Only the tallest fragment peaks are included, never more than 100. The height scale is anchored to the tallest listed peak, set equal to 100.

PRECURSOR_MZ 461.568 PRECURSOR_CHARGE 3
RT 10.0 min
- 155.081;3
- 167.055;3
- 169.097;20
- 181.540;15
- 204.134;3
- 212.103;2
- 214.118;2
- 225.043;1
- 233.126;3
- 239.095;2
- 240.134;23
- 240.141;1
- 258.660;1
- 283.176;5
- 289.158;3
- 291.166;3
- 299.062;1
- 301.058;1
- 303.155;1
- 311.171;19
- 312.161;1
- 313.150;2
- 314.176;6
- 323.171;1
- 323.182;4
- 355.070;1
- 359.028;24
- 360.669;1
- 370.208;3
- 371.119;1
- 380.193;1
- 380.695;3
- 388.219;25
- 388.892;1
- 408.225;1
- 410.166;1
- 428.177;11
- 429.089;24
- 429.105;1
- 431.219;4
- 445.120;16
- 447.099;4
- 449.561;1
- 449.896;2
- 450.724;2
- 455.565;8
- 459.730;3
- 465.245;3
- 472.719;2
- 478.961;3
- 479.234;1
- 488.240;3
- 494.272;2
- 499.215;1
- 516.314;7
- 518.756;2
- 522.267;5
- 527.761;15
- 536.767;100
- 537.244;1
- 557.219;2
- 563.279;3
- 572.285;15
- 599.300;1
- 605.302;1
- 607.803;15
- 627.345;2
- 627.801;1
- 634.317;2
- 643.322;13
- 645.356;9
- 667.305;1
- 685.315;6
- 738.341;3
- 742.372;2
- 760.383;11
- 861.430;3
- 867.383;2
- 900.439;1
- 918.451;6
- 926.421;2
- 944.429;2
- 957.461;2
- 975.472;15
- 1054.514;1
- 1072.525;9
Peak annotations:
int(PG) 155.081
b2 169.097
y2 204.134
int(PGG) 212.103
int(AAA) 214.118
b3 240.134
y5^2 258.660
a4 283.176
y3 291.166
b4 311.171
int(PGGT) 313.150
y6-H2O^2 314.176
y6^2 323.182
y4-H2O 370.208
y7^2 380.695
y4 388.219
b5 408.225
int(PGGTD) 428.177
y8^2 431.219
y9-H2O^2 450.724
prec-H2O^3 455.565
y9^2 459.730
b6 465.245
y10-H2O^2 479.234
y10^2 488.240
a7 494.272
y5 516.314
b7 522.267
y11-H2O^2 527.761
y11^2 536.767
int(PGGTDE) 557.219
y12-H2O^2 563.279
y12^2 572.285
b8-H2O 605.302
y13^2 607.803
y6-H2O 627.345
y14-H2O^2 634.317
y14^2 643.322
y6 645.356
b9 738.341
y7-H2O 742.372
y7 760.383
y8 861.430
b10 867.383
y9-H2O 900.439
y9 918.451
y10-H2O 957.461
y10 975.472
y11-H2O 1054.514
y11 1072.525
ID: PAAAPGGTDEKPSGK
Posterior probability: 99%
Not ruled out: none found
Calculated mass: 1381.6838 Da | Bond coverage: 13 of 14 | Protein match: 26S proteasome non-ATPase regulatory subunit 2 (PSMD2, Q13200) | Position in protein: 17-31 | Organism: Homo sapiens | Precursor neutral mass: 1381.682 Da | Peptide ends: one end was not made by the enzyme

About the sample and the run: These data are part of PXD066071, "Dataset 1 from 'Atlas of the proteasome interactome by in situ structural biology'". The sample was prepared from Homo sapiens. Sample details: treatment: in situ SDA crosslinking with UV; fraction: SEC fraction 8. The proteins had been digested by trypsin. Spectra were acquired on Orbitrap Eclipse.